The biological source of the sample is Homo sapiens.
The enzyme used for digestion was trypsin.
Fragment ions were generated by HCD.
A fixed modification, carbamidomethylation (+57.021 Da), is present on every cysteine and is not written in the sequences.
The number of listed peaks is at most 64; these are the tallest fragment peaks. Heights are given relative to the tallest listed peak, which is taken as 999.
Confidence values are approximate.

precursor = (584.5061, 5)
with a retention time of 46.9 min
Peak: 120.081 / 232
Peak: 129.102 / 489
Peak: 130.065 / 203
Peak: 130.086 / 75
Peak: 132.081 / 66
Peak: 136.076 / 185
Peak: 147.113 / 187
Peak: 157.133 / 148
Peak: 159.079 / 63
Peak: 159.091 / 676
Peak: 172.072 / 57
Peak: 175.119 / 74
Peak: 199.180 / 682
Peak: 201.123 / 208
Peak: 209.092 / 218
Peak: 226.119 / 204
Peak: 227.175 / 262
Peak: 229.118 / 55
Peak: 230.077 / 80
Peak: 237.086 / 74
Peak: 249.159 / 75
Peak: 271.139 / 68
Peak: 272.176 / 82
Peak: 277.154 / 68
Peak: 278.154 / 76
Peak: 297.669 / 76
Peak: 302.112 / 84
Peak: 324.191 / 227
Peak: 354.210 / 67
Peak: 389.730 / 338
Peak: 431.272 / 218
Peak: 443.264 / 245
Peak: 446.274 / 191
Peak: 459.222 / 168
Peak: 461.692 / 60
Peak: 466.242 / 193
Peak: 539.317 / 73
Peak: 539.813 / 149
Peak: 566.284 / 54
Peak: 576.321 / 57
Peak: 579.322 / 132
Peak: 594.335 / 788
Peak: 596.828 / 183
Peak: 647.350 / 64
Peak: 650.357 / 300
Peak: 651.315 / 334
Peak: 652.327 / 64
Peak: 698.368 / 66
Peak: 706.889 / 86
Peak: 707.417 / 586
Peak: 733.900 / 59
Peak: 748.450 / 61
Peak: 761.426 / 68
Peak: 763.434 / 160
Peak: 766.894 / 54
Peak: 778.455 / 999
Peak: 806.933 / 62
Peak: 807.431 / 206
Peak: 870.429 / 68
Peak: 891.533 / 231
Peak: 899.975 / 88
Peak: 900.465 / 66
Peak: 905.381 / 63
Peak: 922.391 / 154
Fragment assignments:
y1 +K: 147.113
y3 +QR: 431.272
y4 +Y: 594.335
y4++: 297.669
y5 +I: 707.417
y5++: 354.210
y6 +A: 778.455
y6++: 389.730
y7 +I: 891.533
y7++: 446.274
y8++ +W: 539.317
y9++ +D: 596.828
y10++ +T: 647.350
y13++ +FAT: 806.933
y14++ +W: 899.975
b2 +NG: 172.072
b3 +V: 271.139
y1-H2O: 129.102
y1-NH3: 130.086
y4-H2O: 576.321
y6-NH3: 761.426
internal DI-CO: 201.123
internal DI: 229.118
internal ND: 230.077
internal IY-CO: 249.159
internal IY: 277.154
internal DW: 302.112
internal NHKW: 566.284
immonium F: 120.081
immonium Y: 136.076
immonium W: 159.091
Best match: NGVNDIKNHKWFATTDWIAIYQRK (prob. 0.99)
Mods: none
Formula: C134H200N38O36
Theoretical neutral mass: 2917.4987 Da
Precursor error: -1.6 ppm
Bonds covered: 13 of 23
From protein: cAMP-dependent protein kinase catalytic subunit alpha (PRKACA, P17612)
Protein's organism: Homo sapiens